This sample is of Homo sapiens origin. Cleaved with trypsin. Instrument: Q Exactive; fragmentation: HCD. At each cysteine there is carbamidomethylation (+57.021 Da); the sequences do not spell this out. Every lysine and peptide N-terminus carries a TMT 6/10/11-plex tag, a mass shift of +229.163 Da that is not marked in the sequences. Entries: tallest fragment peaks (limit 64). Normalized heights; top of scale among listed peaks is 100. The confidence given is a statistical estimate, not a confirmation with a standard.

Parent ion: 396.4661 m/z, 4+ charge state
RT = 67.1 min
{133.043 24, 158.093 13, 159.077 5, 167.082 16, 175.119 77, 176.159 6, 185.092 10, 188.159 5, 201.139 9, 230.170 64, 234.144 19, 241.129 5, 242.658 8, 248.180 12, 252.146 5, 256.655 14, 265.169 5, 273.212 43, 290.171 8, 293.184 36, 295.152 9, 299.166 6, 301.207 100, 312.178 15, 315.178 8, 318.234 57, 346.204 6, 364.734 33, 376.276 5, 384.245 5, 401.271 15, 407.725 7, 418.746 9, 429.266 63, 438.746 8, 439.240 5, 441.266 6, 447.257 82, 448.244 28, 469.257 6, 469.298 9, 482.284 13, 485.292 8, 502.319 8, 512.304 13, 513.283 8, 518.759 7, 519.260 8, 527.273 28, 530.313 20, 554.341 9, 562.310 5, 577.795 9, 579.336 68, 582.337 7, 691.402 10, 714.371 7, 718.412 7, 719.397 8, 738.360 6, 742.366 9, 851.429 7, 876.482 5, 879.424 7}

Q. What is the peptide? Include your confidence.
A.
* AQTCGTRPGLHR [0.99]

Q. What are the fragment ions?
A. 175.12 y1, 312.18 y2, 482.28 y4, 579.34 y5, 290.17 y5++, 418.75 y7++, 447.26 y8++, 527.27 y9++, 577.80 y10++, 301.21 b1, 429.27 b2, 530.31 b3, 158.09 y1-NH3, 295.15 y2-NH3, 562.31 y5-NH3, 718.41 y6-NH3, 876.48 y8-NH3, 438.75 y8-NH3++, 518.76 y9-NH3++, 512.30 b3-H2O, 513.28 b3-NH3, 273.21 a1, 401.27 a2, 502.32 a3, 159.08 int GT, 315.18 int GTR, 133.04 immonium C(cam), 230.17 cleaved tag, 519.26 y9-NH3++ isotope

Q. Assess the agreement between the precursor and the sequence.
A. From the calculated m/z, 396.4663, an error of -0.5 ppm follows.

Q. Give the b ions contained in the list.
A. b1, b2 and b3.